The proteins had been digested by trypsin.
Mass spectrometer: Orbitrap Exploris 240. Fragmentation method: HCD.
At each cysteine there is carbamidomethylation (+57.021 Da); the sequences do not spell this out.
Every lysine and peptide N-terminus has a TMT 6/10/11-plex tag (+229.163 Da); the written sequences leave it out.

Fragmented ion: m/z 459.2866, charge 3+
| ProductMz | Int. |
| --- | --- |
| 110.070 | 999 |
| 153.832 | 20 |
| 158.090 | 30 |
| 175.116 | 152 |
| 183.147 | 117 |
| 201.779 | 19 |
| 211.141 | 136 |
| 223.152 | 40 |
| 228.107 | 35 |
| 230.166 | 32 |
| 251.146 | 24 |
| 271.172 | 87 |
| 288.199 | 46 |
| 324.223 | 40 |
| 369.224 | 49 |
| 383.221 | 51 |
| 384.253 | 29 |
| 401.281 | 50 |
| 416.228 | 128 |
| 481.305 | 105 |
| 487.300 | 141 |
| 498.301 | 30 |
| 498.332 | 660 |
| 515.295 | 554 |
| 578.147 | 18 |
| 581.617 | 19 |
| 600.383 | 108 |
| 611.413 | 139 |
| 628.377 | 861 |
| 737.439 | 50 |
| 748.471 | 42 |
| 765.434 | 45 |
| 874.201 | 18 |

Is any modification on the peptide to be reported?
No reportable modification.

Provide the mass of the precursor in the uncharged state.
(m/z − 1.00728) × 3 = 1374.838 Da.

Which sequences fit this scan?
EGVLHIPIIR, confident, 99%

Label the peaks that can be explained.
110.070	imm. H
158.090	y1-NH3
175.116	y1
183.147	IP-CO internal
211.141	IP internal
223.152	LH-CO internal
230.166	cleaved tag
251.146	LH internal
271.172	y2-NH3
288.199	y2
324.223	IPI internal
383.221	b5^2+
384.253	y3-NH3
401.281	y3
416.228	b2
481.305	y4-NH3
487.300	a3
498.332	y4
515.295	b3
600.383	a4
611.413	y5
628.377	b4
737.439	a5
748.471	y6
765.434	b5

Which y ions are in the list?
y1, y2, y3, y4, y5 and y6.

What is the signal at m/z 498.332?
The annotation at m/z 498.332 is y4, which stands for the last 4 residues (PIIR), charge 1+.

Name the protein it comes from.
Extracellular matrix organizing protein FRAS1 (Fras1, Q80T14), residues 2932 to 2941.

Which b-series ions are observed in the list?
b2, b3, b4 and b5.